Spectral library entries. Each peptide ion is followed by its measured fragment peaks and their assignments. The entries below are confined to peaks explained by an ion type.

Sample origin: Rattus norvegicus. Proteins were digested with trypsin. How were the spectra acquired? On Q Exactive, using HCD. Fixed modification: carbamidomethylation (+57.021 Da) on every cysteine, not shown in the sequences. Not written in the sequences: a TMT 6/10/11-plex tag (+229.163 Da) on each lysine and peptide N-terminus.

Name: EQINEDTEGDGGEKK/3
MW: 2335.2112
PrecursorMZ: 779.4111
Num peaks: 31
230.17 51 whole tag
331.22 8 a1
359.21 20 b1
367.27 12 y2++
376.27 17 y1
431.79 2 y3++
459.28 6 a2
460.30 6 y4++
487.27 23 b2
488.81 100 y5++
572.36 7 a3
574.84 15 y7++
600.35 12 b3
689.88 22 y9++
714.40 9 b4
733.53 6 y2
747.39 5 y10++
773.41 11 prec-H2O+++
815.44 2 a5
843.44 9 b5
868.93 7 y12++
925.48 3 y13++
958.47 24 b6
976.62 8 y5
980.99 6 b14++
989.50 5 y14++
1059.51 3 b7
1148.66 7 y7
1188.56 7 b8
1360.61 19 b10
1736.85 2 y12
Reliability: 99%

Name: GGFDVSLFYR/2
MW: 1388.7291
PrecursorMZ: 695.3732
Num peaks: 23
112.09 7 Imm-R-NH3
120.08 71 Imm-F
136.08 41 Imm-Y
158.09 22 y1-NH3
175.12 82 y1
230.17 83 whole tag
283.14 17 int. FY-CO
287.19 7 b1
311.14 5 int. FY
321.16 25 y2-NH3
338.18 8 y2
468.22 8 y3-NH3
598.33 5 y4
606.31 100 b4
685.36 7 y5
705.38 32 b5
774.40 32 b6-H2O
784.43 75 y6
792.41 66 b6
877.49 18 a7
887.48 9 b7-H2O
905.49 40 b7
1052.55 19 b8
Reliability: 99%

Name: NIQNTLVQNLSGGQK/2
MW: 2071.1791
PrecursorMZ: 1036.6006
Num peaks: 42
230.17 100 whole tag
316.22 10 a1
344.21 79 b1
376.28 45 y1
429.30 35 a2
457.30 36 b2
504.33 14 y2
557.36 9 a3
561.36 15 y3
585.36 38 b3
618.38 37 y4
671.40 5 a4
699.40 31 b4
705.41 45 y5
772.45 11 a5
782.44 5 b5-H2O
800.45 37 b5
818.49 27 y6
885.54 11 a6
895.52 8 b6-H2O
896.51 4 b6-NH3
913.53 39 b6
932.54 32 y7
984.61 3 a7
995.58 9 b7-NH3
1012.60 38 b7
1027.59 8 prec-H2O++
1028.08 44 prec-NH3++
1043.57 18 y8-NH3
1060.59 39 y8
1140.65 14 b8
1159.66 27 y9
1237.68 5 b9-NH3
1254.70 16 b9
1272.75 17 y10
1367.78 9 b10
1373.79 12 y11
1454.82 8 b11
1470.82 4 y12-NH3
1487.84 9 y12
1598.87 4 y13-NH3
1615.90 4 y13
Reliability: 99%